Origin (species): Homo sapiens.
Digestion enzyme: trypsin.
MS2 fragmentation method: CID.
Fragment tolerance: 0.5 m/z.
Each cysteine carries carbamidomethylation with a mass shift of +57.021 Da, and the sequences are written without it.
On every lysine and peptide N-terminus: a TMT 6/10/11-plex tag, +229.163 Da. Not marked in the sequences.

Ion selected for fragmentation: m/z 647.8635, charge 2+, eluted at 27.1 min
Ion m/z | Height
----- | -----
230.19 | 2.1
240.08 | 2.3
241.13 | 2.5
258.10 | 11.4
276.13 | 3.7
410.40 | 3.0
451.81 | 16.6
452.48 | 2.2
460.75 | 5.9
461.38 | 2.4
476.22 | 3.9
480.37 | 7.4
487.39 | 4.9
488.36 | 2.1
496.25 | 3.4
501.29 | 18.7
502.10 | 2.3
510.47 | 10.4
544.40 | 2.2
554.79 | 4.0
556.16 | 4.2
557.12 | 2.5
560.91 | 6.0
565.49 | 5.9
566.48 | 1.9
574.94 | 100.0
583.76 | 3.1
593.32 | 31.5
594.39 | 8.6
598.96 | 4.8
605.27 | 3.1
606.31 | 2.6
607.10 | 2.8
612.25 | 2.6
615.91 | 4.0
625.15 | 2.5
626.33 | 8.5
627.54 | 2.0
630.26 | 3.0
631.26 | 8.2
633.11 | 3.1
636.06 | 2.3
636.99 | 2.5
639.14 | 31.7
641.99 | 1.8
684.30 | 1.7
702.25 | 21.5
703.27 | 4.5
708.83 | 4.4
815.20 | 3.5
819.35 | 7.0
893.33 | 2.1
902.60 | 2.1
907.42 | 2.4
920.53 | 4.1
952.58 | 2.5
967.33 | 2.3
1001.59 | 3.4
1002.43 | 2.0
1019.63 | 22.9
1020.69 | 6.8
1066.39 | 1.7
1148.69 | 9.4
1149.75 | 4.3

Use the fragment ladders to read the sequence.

For precursor m/z 647.8635 and charge 2+: neutral mass 1293.712 Da.

From a start of water plus a proton (19.018), the y ions read from the C-terminal end:
y2 276.13: +257.11 = a gap (could be A + W, or C(+57.02) + P, or E + Q, or R + T, in either order)
y4 476.22: +200.09 = a gap (could be A + E, or L/I + S, or T + V, in either order)
y5 605.27: +129.05 = E
y6 702.25: +96.98 = P
y8 952.58: +250.33 = a gap (could be H + L/I, or S + Y, in either order)
Intact peptide (MH+) less the final y ion: 342.14 = L/I with the terminal +229.16

The b-ion series, read from the N-terminus, with a start of 1.007 (one proton):
b2 480.37: +479.36 = a gap (could be H + L/I, or S + Y, after taking off the terminal +229.16, in either order)
b3 593.32: +112.95 = L/I
b5 819.35: +226.03 = a gap (could be E + P, or L/I + L/I, in either order)
b6 920.53: +101.18 = T
b7 1019.63: +99.10 = V
b8 1148.69: +129.06 = E
Step from the last b ion to MH+ less water: 128.02 = Q

Across the two ladders, b 480.37 to the complement of y 952.58: 137.22 = H

For the matched peptide, IHLPETVEQ, the calculated mass is 1293.713 Da. Telling L from I takes more than these masses.

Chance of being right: 99%
Fragment ions:
m/z 258.10: y2-H2O
m/z 276.13: y2
m/z 451.81: b6-H2O^2+
m/z 476.22: y4
m/z 480.37: b2
m/z 501.29: b7-H2O^2+
m/z 510.47: b7^2+
m/z 565.49: a3
m/z 574.94: b8^2+
m/z 593.32: b3
m/z 594.39: b3 M+1
m/z 605.27: y5
m/z 639.14: precursor-H2O^2+
m/z 684.30: y6-H2O
m/z 702.25: y6
m/z 703.27: y6 M+1
m/z 819.35: b5
m/z 902.60: b6-H2O
m/z 920.53: b6
m/z 952.58: y8
m/z 1001.59: b7-H2O
m/z 1002.43: b7-H2O M+1
m/z 1019.63: b7
m/z 1020.69: b7 M+1
m/z 1148.69: b8
m/z 1149.75: b8 M+1